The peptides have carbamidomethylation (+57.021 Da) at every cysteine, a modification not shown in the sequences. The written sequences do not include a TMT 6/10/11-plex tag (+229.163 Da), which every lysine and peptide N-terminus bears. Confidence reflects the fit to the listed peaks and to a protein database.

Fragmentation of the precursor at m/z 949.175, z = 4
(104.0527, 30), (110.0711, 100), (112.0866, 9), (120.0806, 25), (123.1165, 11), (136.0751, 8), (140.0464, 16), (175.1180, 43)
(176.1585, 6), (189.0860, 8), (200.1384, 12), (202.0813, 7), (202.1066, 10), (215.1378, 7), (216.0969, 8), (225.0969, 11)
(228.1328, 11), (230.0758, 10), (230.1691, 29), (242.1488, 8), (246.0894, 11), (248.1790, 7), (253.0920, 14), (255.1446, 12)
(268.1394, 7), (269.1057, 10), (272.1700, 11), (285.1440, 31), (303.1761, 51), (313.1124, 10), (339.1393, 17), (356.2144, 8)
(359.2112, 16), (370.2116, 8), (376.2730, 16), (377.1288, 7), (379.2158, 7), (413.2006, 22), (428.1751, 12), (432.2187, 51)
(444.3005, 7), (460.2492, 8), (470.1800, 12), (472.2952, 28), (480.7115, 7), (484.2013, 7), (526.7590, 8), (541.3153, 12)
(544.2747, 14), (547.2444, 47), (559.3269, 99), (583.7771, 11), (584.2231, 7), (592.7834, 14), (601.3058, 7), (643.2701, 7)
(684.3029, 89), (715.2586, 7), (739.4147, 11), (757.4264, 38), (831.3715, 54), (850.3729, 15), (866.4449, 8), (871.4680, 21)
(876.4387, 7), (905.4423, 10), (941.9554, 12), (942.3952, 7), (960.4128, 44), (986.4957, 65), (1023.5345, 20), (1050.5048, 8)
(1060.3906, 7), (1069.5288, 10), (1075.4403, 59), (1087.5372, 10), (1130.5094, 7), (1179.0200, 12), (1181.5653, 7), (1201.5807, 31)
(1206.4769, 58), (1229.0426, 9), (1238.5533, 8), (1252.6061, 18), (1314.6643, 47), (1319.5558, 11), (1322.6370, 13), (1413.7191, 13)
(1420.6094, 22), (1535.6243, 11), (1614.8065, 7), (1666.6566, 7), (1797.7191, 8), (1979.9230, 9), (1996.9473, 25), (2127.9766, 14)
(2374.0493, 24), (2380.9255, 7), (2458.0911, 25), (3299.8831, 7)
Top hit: ELSPTNDTNLVNSHMNMMDTLMDEFHDEQR (confident, 99%)
Mods: only the fixed ones | Formula: C153[13C]4H246N43[15N]O57S4 | Monoisotopic mass: 3792.6691 Da | Intensity explained: 77% | Backbone bonds with an ion: 27 of 29 | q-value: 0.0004 | Source protein: Dynein axonemal heavy chain 7 (NEMVEDRAFT_v1g161999, A7RRR2) | Taxon: Nematostella vectensis | Observed mass: 3792.671 Da
Assignments: 175.1180 is y1 | 303.1761 is y2 | 432.2187 is y3 | 547.2444 is y4 | 684.3029 is y5 | 831.3715 is y6 | 960.4128 is y7 | 480.7115 is y7^2+ | 1075.4403 is y8 | 1206.4769 is y9 | 1319.5558 is y10 | 1420.6094 is y11 | 1535.6243 is y12 | 1797.7191 is y14 | 2380.9255 is y19 | 359.2112 is b1 | 472.2952 is b2 | 559.3269 is b3 | 757.4264 is b5 | 871.4680 is b6 | 986.4957 is b7 | 1087.5372 is b8 | 1201.5807 is b9 | 1314.6643 is b10 | 1614.8065 is b13 | 876.4387 is b14^2+ | 941.9554 is b15^2+ | 1996.9473 is b16 | 2127.9766 is b17 | 2374.0493 is b19 | 942.3952 is y7-H2O | 541.3153 is b3-H2O | 739.4147 is b5-H2O | 1069.5288 is b8-H2O | 1979.9230 is b16-NH3 | 1179.0200 is b19-NH3^2+ | 2458.0911 is b20-NH3 | 1229.0426 is b20-H2O^2+ | 444.3005 is a2 | 200.1384 is internal-NL-CO | 202.0813 is internal-NS | 215.1378 is internal-TL | 216.0969 is internal-TN | 225.0969 is internal-SH | 228.1328 is internal-NL | 230.0758 is internal-ND | 246.0894 is internal-MN | 253.0920 is internal-HD | 269.1057 is internal-HM | 339.1393 is internal-NSH | 377.1288 is internal-MNM | 428.1751 is internal-PTND | 470.1800 is internal-NSHM | 104.0527 is M immonium | 110.0711 is H immonium | 112.0866 is R-NH3 immonium | 120.0806 is F immonium | 230.1691 is whole tag

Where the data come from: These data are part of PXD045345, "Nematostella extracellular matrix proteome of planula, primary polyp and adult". The sample originates from Nematostella vectensis. Sample conditions: material: decellularized mesoglea (extracellular matrix). Protease: trypsin. Instrument = Q Exactive.